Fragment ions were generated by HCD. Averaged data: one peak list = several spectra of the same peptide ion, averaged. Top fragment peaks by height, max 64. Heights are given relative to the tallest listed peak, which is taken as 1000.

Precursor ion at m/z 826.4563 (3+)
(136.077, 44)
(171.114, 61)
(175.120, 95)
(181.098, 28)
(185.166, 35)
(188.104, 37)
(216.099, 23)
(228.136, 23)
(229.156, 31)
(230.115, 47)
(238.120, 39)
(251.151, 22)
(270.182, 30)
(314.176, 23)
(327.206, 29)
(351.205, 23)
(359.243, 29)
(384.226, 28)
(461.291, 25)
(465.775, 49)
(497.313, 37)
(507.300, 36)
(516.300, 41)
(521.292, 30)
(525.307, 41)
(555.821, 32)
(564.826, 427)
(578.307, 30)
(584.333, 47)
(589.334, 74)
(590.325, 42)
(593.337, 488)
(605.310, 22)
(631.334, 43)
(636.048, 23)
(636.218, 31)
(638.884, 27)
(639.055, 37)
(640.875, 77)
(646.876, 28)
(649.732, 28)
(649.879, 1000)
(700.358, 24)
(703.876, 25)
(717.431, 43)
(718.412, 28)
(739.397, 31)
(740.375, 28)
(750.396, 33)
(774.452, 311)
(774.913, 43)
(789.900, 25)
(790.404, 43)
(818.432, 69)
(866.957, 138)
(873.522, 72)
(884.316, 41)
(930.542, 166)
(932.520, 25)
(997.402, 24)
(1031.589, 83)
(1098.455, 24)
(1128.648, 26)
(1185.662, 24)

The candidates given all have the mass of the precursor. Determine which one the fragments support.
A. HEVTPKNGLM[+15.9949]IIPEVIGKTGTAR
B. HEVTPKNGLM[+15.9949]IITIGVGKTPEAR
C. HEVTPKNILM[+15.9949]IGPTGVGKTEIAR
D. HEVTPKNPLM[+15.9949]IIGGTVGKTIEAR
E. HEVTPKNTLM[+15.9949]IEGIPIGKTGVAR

Choice C (HEVTPKNILM[+15.9949]IGPTGVGKTEIAR).

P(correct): 98%
Ions assigned: 171.114 int IG, 175.120 y1, 228.136 int NI, 314.176 int EIA, 327.206 int TPK, 359.243 y3, 465.775 y9++, 516.300 y10++, 555.821 y11-H2O++, 564.826 y11++, 584.333 y12-H2O++, 589.334 y5, 593.337 y12++, 640.875 y13-H2O++, 649.879 y13++, 717.431 y6, 774.452 y7, 873.522 y8, 930.542 y9, 1031.589 y10, 1128.648 y11, 1185.662 y12